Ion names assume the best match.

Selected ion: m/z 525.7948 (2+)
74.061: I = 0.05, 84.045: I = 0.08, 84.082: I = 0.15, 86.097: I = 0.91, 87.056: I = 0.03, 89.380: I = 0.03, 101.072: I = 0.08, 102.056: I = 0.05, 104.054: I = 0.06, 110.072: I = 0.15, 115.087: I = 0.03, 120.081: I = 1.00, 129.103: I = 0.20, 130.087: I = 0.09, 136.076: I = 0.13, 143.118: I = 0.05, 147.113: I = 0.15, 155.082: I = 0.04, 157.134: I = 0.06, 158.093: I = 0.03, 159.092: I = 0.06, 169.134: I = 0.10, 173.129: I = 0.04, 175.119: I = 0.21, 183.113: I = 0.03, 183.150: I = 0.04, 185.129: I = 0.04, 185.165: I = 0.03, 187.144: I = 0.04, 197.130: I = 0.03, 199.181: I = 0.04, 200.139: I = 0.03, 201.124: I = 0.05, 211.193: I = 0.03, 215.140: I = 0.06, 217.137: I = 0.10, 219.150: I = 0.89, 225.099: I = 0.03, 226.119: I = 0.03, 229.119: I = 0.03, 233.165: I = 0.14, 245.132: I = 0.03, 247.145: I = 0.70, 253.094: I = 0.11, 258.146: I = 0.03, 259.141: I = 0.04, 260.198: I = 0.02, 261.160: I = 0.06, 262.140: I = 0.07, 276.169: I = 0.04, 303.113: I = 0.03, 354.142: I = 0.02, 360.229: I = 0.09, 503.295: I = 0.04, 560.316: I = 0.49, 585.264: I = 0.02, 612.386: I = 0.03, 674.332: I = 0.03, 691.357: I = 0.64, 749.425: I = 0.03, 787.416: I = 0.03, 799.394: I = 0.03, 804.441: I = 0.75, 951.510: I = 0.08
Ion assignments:
Imm-T: 74.061
Imm-L/I: 86.097
Imm-N: 87.056
Imm-M: 104.054
Imm-F: 120.081
y1-NH3+: 158.093
y1+: 175.119
int LT-CO: 187.144
int LT-H2O: 197.130
int LT: 215.140
int LM-CO: 217.137
a2+: 219.150
int FL-CO: 233.165
int LM: 245.132
b2+: 247.145
y2-NH3+: 259.141
int FL: 261.160
y2+: 276.169
int MGN: 303.113
b3+: 360.229
y4+: 503.295
y5+: 560.316
y6-NH3+: 674.332
y6+: 691.357
y7-NH3+: 787.416
y7+: 804.441
y8+: 951.510
Sequences that fit: {"VFLMGNLTR": "99%"}
Elemental formula: C47H79N13O12S; Monoisotopic mass: 1049.5692 Da; Precursor error: +5.6 ppm

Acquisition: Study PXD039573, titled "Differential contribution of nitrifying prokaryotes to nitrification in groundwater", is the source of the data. Sample details: material: groundwater filter biomass (0.2 µm); setting: karstic carbonate rock aquifer groundwater; extract: phenol-chloroform protein extract, in-gel tryptic digest. Digestion protease: trypsin. The measurements used Q Exactive HF as the mass spectrometer and HCD for fragmentation.